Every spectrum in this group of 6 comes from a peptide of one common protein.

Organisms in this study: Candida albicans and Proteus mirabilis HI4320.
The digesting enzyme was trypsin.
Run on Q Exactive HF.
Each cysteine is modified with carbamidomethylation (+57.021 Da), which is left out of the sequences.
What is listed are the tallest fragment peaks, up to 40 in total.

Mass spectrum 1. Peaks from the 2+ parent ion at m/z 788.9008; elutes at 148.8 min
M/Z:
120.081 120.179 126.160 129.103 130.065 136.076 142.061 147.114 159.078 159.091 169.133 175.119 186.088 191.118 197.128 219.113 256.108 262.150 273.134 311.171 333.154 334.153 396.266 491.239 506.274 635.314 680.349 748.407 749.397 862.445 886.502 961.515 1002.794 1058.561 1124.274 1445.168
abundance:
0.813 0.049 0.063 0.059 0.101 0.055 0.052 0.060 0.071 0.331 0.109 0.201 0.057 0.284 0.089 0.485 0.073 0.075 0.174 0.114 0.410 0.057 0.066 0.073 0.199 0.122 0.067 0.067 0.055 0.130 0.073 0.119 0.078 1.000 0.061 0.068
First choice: FANWPVNIEMISR
How sure: 0.99
Fragment assignments:
| m/z | ion |
|---|---|
| 175.119 | y1 |
| 262.150 | y2 |
| 506.274 | y4 |
| 635.314 | y5 |
| 748.407 | y6 |
| 862.445 | y7 |
| 961.515 | y8 |
| 1058.561 | y9 |
| 219.113 | b2 |
| 333.154 | b3 |
| 191.118 | a2 |
| 169.133 | int PV-CO |
| 186.088 | int AN |
| 197.128 | int PV |
| 311.171 | int PVN |
| 120.081 | imm. F |
| 159.091 | imm. W |

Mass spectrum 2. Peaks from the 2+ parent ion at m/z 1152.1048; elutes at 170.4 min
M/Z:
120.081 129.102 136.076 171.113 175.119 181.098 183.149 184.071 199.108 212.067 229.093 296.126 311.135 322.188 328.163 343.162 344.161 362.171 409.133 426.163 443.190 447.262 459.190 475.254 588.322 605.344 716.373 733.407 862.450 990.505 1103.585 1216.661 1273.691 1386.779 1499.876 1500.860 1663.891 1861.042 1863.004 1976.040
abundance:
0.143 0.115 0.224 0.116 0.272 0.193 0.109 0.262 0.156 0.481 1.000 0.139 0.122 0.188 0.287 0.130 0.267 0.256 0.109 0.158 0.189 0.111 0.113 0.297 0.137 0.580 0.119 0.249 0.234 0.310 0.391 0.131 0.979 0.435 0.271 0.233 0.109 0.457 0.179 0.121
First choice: NNVDPTYLIGLLQEQPSVFR
How sure: 0.99
Fragment assignments:
| m/z | ion |
|---|---|
| 175.119 | y1 |
| 322.188 | y2 |
| 605.344 | y5 |
| 733.407 | y6 |
| 862.450 | y7 |
| 990.505 | y8 |
| 1103.585 | y9 |
| 1216.661 | y10 |
| 1273.691 | y11 |
| 1386.779 | y12 |
| 1499.876 | y13 |
| 1861.042 | y16 |
| 1976.040 | y17 |
| 229.093 | b2 |
| 328.163 | b3 |
| 443.190 | b4 |
| 588.322 | y5-NH3 |
| 716.373 | y6-NH3 |
| 212.067 | b2-NH3 |
| 311.135 | b3-NH3 |
| 426.163 | b4-NH3 |
| 171.113 | int IG |
| 181.098 | int PT-H2O |
| 199.108 | int PT |
| 344.161 | int PTY-H2O |
| 362.171 | int PTY |
| 447.262 | int YLIG |
| 475.254 | int PTYL |
| 120.081 | imm. F |
| 136.076 | imm. Y |

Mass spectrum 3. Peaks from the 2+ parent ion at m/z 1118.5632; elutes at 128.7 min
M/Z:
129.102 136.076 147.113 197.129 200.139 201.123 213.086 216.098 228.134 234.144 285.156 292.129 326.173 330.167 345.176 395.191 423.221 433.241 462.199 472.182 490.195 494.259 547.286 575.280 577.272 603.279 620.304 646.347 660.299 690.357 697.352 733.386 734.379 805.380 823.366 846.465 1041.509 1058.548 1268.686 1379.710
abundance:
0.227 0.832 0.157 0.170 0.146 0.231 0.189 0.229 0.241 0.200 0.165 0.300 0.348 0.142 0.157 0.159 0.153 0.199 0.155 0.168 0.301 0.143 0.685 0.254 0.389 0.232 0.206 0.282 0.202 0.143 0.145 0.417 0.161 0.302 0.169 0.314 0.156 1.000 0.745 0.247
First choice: AGYTNLGYQPLPDLSVNAQSK
How sure: 0.99
Fragment assignments:
| m/z | ion |
|---|---|
| 147.113 | y1 |
| 234.144 | y2 |
| 433.241 | y4 |
| 547.286 | y5 |
| 646.347 | y6 |
| 733.386 | y7 |
| 846.465 | y8 |
| 1058.548 | y10 |
| 1268.686 | y12 |
| 292.129 | b3 |
| 620.304 | b6 |
| 129.102 | y1-H2O |
| 345.176 | y3-NH3 |
| 1041.509 | y10-NH3 |
| 1379.710 | y13-NH3 |
| 690.357 | y13-NH3++ |
| 490.195 | b5-NH3 |
| 603.279 | b6-NH3 |
| 660.299 | b7-NH3 |
| 823.366 | b8-NH3 |
| 200.139 | int NL-CO |
| 201.123 | int LS |
| 213.086 | int PD |
| 216.098 | int TN |
| 228.134 | int NL |
| 285.156 | int NLG |
| 326.173 | int LPD |
| 423.221 | int PLPD |
| 136.076 | imm. Y |

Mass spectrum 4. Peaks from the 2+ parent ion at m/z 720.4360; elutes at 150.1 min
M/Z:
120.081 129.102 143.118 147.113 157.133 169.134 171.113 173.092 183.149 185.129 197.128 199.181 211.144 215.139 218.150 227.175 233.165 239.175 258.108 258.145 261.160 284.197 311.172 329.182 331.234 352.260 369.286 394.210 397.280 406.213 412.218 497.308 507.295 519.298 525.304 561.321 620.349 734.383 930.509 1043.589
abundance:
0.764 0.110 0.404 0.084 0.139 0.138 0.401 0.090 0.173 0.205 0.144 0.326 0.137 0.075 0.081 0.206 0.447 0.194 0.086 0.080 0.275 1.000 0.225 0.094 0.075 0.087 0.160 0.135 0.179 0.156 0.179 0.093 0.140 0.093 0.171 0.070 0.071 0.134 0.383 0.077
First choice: GILILPVNTLMQK
How sure: 0.99
Fragment assignments:
| m/z | ion |
|---|---|
| 147.113 | y1 |
| 406.213 | y3 |
| 519.298 | y4 |
| 620.349 | y5 |
| 734.383 | y6 |
| 930.509 | y8 |
| 1043.589 | y9 |
| 171.113 | b2 |
| 284.197 | b3 |
| 397.280 | b4 |
| 129.102 | y1-H2O |
| 258.145 | y2-NH3 |
| 143.118 | a2 |
| 369.286 | a4 |
| 311.172 | int PVN |
| 329.182 | int NTL |
| 412.218 | int PVNT |
| 525.304 | int PVNTL |

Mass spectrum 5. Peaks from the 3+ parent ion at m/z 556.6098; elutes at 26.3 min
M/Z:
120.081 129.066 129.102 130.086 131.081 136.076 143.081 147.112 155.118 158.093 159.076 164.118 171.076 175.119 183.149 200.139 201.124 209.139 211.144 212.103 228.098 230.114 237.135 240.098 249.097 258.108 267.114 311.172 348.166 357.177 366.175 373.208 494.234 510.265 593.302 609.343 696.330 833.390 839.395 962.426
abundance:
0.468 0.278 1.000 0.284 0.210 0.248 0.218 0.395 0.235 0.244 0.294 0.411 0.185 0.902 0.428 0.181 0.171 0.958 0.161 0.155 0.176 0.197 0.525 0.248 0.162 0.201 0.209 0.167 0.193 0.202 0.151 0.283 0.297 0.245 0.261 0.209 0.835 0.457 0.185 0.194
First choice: HVEQVLEHGEYATR
How sure: 0.99
Fragment assignments:
| m/z | ion |
|---|---|
| 175.119 | y1 |
| 510.265 | y4 |
| 696.330 | y6 |
| 833.390 | y7 |
| 962.426 | y8 |
| 237.135 | b2 |
| 366.175 | b3 |
| 494.234 | b4 |
| 593.302 | b5 |
| 158.093 | y1-NH3 |
| 348.166 | b3-H2O |
| 209.139 | a2 |
| 230.114 | int EQ-CO |
| 240.098 | int EQ-H2O |
| 258.108 | int EQ |
| 357.177 | int VEQ |
| 136.076 | imm. Y |

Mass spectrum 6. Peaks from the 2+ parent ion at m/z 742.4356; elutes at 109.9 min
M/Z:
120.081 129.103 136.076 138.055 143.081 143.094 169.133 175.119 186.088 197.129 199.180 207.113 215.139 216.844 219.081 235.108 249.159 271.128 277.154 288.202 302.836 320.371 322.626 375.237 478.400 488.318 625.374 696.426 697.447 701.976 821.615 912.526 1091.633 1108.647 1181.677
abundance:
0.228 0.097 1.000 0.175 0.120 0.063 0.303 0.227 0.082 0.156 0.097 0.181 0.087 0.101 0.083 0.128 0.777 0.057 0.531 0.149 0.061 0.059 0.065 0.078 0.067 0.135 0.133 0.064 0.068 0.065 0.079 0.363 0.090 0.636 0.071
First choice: LYVPVSSLHLISR
How sure: 0.99
Fragment assignments:
| m/z | ion |
|---|---|
| 175.119 | y1 |
| 375.237 | y3 |
| 488.318 | y4 |
| 625.374 | y5 |
| 912.526 | y8 |
| 1108.647 | y10 |
| 277.154 | b2 |
| 1091.633 | b10-H2O |
| 249.159 | a2 |
| 169.133 | int VP-CO |
| 197.129 | int VP |
| 136.076 | imm. Y |

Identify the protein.
Transcription-repair-coupling factor (mfd, B4EVF1, Proteus mirabilis).

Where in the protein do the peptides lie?
GILILPVNTLMQK (104-116), HVEQVLEHGEYATR (152-165), AGYTNLGYQPLPDLSVNAQSK (347-367), LYVPVSSLHLISR (518-530), FANWPVNIEMISR (672-684), NNVDPTYLIGLLQEQPSVFR (1092-1111).

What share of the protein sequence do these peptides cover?
The peptides cover 94 of the 1151 residues, i.e. 8%.